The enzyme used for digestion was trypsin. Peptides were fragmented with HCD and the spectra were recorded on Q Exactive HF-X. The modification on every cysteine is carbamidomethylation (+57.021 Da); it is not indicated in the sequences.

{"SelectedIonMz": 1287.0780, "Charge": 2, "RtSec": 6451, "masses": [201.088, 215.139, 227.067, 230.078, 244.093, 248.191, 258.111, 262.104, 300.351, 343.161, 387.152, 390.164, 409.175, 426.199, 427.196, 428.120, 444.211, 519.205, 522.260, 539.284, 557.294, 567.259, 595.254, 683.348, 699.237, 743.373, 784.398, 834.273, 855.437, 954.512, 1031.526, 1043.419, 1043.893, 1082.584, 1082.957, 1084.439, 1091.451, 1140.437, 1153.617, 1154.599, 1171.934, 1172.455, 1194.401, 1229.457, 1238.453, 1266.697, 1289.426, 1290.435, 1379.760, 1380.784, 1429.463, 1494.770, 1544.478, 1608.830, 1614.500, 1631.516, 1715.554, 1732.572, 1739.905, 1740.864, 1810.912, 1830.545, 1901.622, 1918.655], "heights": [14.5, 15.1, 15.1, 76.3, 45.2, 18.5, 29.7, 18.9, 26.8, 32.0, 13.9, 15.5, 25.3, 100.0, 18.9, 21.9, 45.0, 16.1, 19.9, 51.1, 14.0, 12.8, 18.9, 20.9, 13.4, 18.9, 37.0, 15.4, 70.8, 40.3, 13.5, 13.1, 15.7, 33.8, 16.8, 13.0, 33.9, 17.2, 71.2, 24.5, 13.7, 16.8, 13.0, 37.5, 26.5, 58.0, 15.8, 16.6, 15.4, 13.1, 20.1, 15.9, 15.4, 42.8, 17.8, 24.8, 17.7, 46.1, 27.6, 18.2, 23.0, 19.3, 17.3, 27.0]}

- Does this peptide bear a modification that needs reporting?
  Yes, this peptide has a SILAC label on K24.

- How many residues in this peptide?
  A total of 24 residues.

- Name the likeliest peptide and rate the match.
  NDDDSSEAMNDILAQVATNTETSK(+4.03) (confidence 99%)

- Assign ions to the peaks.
  683.348 → y6
784.398 → y7
855.437 → y8
954.512 → y9
1082.584 → y10
1153.617 → y11
1266.697 → y12
1379.760 → y13
1494.770 → y14
1608.830 → y15
1739.905 → y16
1810.912 → y17
230.078 → b2
834.273 → b8
1194.401 → b11
1290.435 → b12-NH3
343.161 → internal NDI

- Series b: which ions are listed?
  b2, b8 and b11.

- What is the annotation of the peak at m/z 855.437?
  The peak at m/z 855.437 is assigned to y8, which represents the last 8 residues (ATNTETSK), charge 1+.

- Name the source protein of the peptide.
  AP-1 complex subunit gamma-1 (AP1G1, O43747), residues 259 to 282.